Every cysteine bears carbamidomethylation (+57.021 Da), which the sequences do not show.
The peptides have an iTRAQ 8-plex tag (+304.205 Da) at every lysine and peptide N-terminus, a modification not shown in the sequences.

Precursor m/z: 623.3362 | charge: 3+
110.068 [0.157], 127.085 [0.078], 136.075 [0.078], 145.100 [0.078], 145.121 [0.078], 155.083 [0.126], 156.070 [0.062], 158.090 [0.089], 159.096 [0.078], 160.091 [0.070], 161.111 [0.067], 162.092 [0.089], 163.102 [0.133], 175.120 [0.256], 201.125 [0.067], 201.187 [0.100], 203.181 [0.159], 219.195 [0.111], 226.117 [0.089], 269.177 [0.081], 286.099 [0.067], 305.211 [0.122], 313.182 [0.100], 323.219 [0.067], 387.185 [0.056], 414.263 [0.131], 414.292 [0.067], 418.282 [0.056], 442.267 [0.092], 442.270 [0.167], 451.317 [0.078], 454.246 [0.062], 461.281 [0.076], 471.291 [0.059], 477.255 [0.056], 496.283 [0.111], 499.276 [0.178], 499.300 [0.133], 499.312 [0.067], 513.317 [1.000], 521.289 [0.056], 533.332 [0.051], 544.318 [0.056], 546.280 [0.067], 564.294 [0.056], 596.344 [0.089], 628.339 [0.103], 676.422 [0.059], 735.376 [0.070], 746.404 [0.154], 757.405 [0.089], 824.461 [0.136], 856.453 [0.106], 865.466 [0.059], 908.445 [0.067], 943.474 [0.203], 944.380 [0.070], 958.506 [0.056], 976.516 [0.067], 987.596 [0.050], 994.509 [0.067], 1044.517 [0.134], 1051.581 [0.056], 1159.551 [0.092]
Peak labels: 175.12 = y1 +R | 513.32 = y4 +PQL | 628.34 = y5 +D | 856.45 = y7 +VE | 943.47 = y8 +S | 1044.52 = y9 +T | 1159.55 = y10 +D | 442.27 = b1 +H | 499.30 = b2 +G | 596.34 = b3 +P | 824.46 = b5 +LD | 158.09 = y1-NH3 | 496.28 = y4-NH3 | 454.25 = b6-H2O(2+) | 994.51 = b7-H2O | 471.29 = a2 | 127.09 = internal-GP-CO | 155.08 = internal-GP | 226.12 = internal-PQ | 305.21 = tag ion
Possible peptides:
1. HGPLDTSVEDPQLR, 0.90
Molecular formula: C73[13C]7H130N23[15N]O27
Monoisotopic mass: 1866.9742 Da
Error: +6.7 ppm
Matched intensity: 47%
Bond coverage: 10 of 13
From protein: ArfGAP with GTPase domain, ankyrin repeat and PH domain 2 (AGAP2, A0ABI7ZEB3)
Protein's organism: Felis catus

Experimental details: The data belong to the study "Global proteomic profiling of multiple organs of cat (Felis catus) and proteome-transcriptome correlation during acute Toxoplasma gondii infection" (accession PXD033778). organism=Felis catus. Tissue lysed in urea/thiourea, trypsin digestion, 8-plex iTRAQ labelling, SCX into 20 fractions, nanoLC on C18, TripleTOF 5600 data-dependent acquisition. Enzymatic digestion was performed using trypsin. Measurements were performed with TripleTOF 5600 as the instrument.